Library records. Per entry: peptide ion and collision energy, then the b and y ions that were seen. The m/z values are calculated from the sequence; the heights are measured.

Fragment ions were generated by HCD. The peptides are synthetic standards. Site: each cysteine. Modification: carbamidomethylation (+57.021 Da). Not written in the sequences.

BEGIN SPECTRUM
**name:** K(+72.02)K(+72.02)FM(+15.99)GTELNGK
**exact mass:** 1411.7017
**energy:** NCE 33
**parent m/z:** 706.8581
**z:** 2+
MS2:
1012.477;100.00 [y9]
401.239;82.23 [b2]
718.373;54.15 [y7]
318.177;50.54 [y3]
548.308;45.31 [b3]
204.134;40.41 [y2]
431.261;35.06 [y4]
865.408;30.15 [y8]
147.113;21.25 [y1]
1212.593;17.72 [y10]
560.304;16.78 [y5]
661.352;12.38 [y6]
982.455;8.62 [b7]
606.800;7.25 [y10++]
695.343;6.89 [b4]
1095.539;3.86 [b8]
752.365;2.65 [b5]
853.412;2.61 [b6]
433.208;2.53 [y8++]
1209.582;2.05 [b9]
END SPECTRUM

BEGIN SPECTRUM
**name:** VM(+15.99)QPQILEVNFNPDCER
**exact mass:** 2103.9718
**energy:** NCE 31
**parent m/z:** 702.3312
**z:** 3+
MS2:
713.365;100.00 [b6]
175.119;73.24 [y1]
600.281;38.65 [b5]
826.449;35.03 [b7]
375.170;33.37 [b3]
247.111;28.96 [b2]
955.492;15.95 [b8]
304.162;15.20 [y2]
1168.603;8.50 [b10]
1429.714;3.49 [b12]
1054.560;3.47 [b9]
472.222;3.14 [b4]
232.600;2.94 [y3++]
817.386;2.20 [y13++]
1641.794;1.95 [b14]
1315.672;0.62 [b11]
579.219;0.58 [y4]
676.272;0.50 [y5]
END SPECTRUM

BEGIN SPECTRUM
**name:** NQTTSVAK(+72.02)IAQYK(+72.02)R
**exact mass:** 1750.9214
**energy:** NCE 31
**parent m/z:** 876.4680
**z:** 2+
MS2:
1121.631;100.00 [y8]
737.394;87.55 [y5]
175.119;83.79 [y1]
243.109;70.36 [b2]
1050.594;55.57 [y7]
850.478;47.46 [y6]
1509.827;40.11 [y12]
1307.732;36.13 [y10]
666.357;25.71 [y4]
538.298;23.97 [y3]
344.156;23.14 [b3]
1408.779;21.35 [y11]
1220.700;15.38 [y9]
375.235;12.50 [y2]
445.204;8.53 [b4]
702.342;5.08 [b7]
532.236;4.37 [b5]
902.458;4.08 [b8]
789.412;1.70 [b13++]
1214.638;0.98 [b11]
END SPECTRUM

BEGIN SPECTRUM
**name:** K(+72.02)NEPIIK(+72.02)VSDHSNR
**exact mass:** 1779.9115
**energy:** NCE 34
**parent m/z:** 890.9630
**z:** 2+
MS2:
1337.717;100.00 [y11]
513.253;86.04 [y4]
444.209;84.08 [b3]
1014.496;73.05 [y8]
315.166;69.19 [b2]
814.380;66.89 [y7]
1127.580;57.37 [y9]
715.312;56.30 [y6]
669.362;21.08 [y11++]
175.119;20.42 [y1]
1466.760;19.49 [y12]
1240.664;16.14 [y10]
376.194;15.05 [y3]
564.294;11.85 [y9++]
654.346;10.93 [b5]
628.280;9.91 [y5]
541.262;7.94 [b4]
289.162;7.35 [y2]
1580.803;7.03 [y13]
507.752;6.10 [y8++]
END SPECTRUM

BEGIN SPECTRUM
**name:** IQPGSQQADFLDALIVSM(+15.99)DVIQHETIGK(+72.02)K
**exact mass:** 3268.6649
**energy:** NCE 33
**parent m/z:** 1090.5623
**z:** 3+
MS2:
884.484;100.00 [y7]
404.250;99.12 [y3]
242.150;83.69 [b2]
1125.626;73.19 [y9]
1573.789;62.16 [y13]
1012.542;57.52 [y8]
618.382;49.29 [y5]
747.425;39.40 [y6]
1672.857;36.69 [y14]
1339.722;36.62 [y11]
147.113;30.98 [y1]
517.334;26.61 [y4]
1224.695;25.76 [y10]
787.398;25.22 [y13++]
347.229;24.49 [y2]
1514.768;21.33 [y27++]
1266.157;19.43 [y22++]
1785.942;18.37 [y15]
1486.757;15.38 [y12]
836.932;12.78 [y14++]
1173.125;12.60 [y20++]
893.474;12.51 [y15++]
1043.048;11.70 [y18++]
442.745;11.20 [y7++]
1099.590;10.07 [y19++]
1230.638;9.93 [y21++]
670.364;9.91 [y11++]
612.851;9.79 [y10++]
1330.186;8.40 [y23++]
743.882;8.19 [y12++]
611.315;7.30 [b6]
483.256;5.17 [b5]
950.016;5.00 [y16++]
563.317;4.87 [y9++]
985.535;4.71 [y17++]
1072.506;4.60 [b10]
1371.654;4.59 [b13]
739.373;4.35 [b7]
1970.063;3.86 [y17]
396.224;3.74 [b4]
810.410;3.11 [b8]
339.203;2.93 [b3]
END SPECTRUM

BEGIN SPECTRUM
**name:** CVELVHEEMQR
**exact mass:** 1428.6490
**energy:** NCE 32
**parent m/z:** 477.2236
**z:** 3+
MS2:
415.185;100.00 [y6++]
692.303;63.87 [y5]
585.782;56.30 [y9++]
829.362;42.77 [y6]
464.719;32.81 [y7++]
175.119;26.42 [y1]
563.261;26.42 [y4]
521.261;21.59 [y8++]
635.316;18.40 [y10++]
260.106;18.10 [b2]
434.218;17.64 [y3]
928.431;11.69 [y7]
389.149;10.79 [b3]
502.233;8.04 [b4]
303.178;5.98 [y2]
738.360;3.77 [b6]
369.684;2.70 [b6++]
1041.515;2.41 [y8]
217.613;0.66 [y3++]
996.445;0.58 [b8]
498.726;0.52 [b8++]
867.403;0.24 [b7]
1170.557;0.18 [y9]
END SPECTRUM

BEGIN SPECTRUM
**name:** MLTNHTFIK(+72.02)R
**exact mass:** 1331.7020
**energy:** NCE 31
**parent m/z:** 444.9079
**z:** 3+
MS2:
601.338;100.00 [y9++]
544.796;99.85 [y8++]
736.435;81.05 [y5]
635.388;76.71 [y4]
437.251;57.03 [y6++]
175.119;53.37 [y1]
494.272;40.36 [y7++]
488.319;36.50 [y3]
375.235;30.49 [y2]
873.494;21.91 [y6]
245.132;18.95 [b2]
987.537;6.45 [y7]
346.180;5.75 [b3]
318.197;4.43 [y4++]
423.202;3.92 [b7++]
1088.585;1.98 [y8]
244.663;1.88 [y3++]
460.222;1.73 [b4]
368.721;1.14 [y5++]
299.144;1.09 [b5++]
845.397;0.49 [b7]
END SPECTRUM

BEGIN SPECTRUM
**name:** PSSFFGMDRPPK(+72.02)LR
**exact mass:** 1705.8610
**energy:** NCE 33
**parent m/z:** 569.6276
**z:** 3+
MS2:
805.411;100.00 [y13++]
761.895;62.99 [y12++]
419.767;27.15 [y6++]
644.845;25.34 [y10++]
571.311;19.21 [y9++]
682.425;15.44 [y5]
718.379;15.34 [y11++]
175.119;11.32 [y1]
185.092;10.34 [b2]
272.124;3.55 [b3]
288.203;2.76 [y2]
542.800;1.89 [y8++]
585.372;1.73 [y4]
419.193;1.31 [b4]
341.716;0.90 [y5++]
477.280;0.72 [y7++]
838.526;0.66 [y6]
END SPECTRUM

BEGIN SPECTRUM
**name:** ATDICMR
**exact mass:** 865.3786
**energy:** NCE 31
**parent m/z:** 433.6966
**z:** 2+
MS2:
694.301;100.00 [y5]
579.274;48.93 [y4]
466.190;47.19 [y3]
175.119;34.20 [y1]
173.092;30.03 [b2]
795.349;11.77 [y6]
306.159;10.83 [y2]
288.119;9.09 [b3]
290.141;3.31 [y4++]
398.178;2.22 [y6++]
401.203;0.95 [b4]
347.654;0.59 [y5++]
END SPECTRUM

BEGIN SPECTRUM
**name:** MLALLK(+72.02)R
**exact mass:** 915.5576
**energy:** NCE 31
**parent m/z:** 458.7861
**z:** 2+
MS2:
672.440;100.00 [y5]
245.132;31.03 [b2]
601.403;26.95 [y4]
785.524;22.47 [y6]
488.319;22.41 [y3]
175.119;17.88 [y1]
316.169;13.15 [b3]
375.235;6.43 [y2]
301.205;1.92 [y4++]
393.266;1.59 [y6++]
429.253;1.22 [b4]
742.453;0.21 [b6]
336.724;0.07 [y5++]
END SPECTRUM